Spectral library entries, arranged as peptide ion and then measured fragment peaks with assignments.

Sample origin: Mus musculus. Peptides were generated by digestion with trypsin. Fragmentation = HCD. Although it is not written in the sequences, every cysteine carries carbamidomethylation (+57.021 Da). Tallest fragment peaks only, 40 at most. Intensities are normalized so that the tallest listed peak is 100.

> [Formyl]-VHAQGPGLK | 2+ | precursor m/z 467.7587
70.066	52	imm P
72.081	38	imm V
74.061	15	?
84.045	23	imm Q-NH3
84.081	49	imm K-NH3
86.097	100	imm L/I
101.071	9	imm Q
102.055	20	?
110.072	75	imm H
112.087	10	?
114.092	9	?
120.081	30	?
123.117	8	?
128.107	8	?
129.102	76	y1-H2O
130.086	32	y1-NH3
136.076	57	?
141.065	10	?
146.117	15	?
147.113	45	y1
158.092	18	?
173.128	22	?
175.119	51	?
183.113	7	?
197.128	8	?
201.123	10	?
221.093	9	?
237.136	14	a2
260.197	8	y2
265.129	22	b2
311.124	9	?
336.165	8	b3
346.224	8	?
404.230	11	y8²⁺
409.222	15	?
416.301	7	?
450.235	7	?
458.757	26	prec-H2O²⁺
459.250	9	prec-NH3²⁺
670.390	11	y7
Conf.: 0.85

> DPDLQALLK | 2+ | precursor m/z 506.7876
81.070	16	?
84.045	11	imm Q-NH3
84.081	18	imm K-NH3
86.097	100	imm L/I
102.055	17	?
120.081	28	?
123.117	59	?
129.102	21	y1-H2O
130.086	12	y1-NH3
136.076	10	?
143.094	22	?
145.049	10	?
147.113	25	y1
175.119	10	?
184.133	18	?
185.092	29	a2
187.144	16	?
199.180	10	?
202.107	89	?
213.086	16	b2
215.138	11	?
227.138	9	?
245.149	16	?
260.196	14	y2
284.185	26	?
284.683	33	?
328.112	19	b3
351.169	12	?
384.735	25	?
406.255	14	?
406.752	15	?
416.213	9	?
426.274	9	?
449.273	16	y8²⁺
480.211	15	?
485.285	18	?
529.298	12	?
572.376	9	y5
593.296	13	?
800.487	11	y7
Conf.: 0.99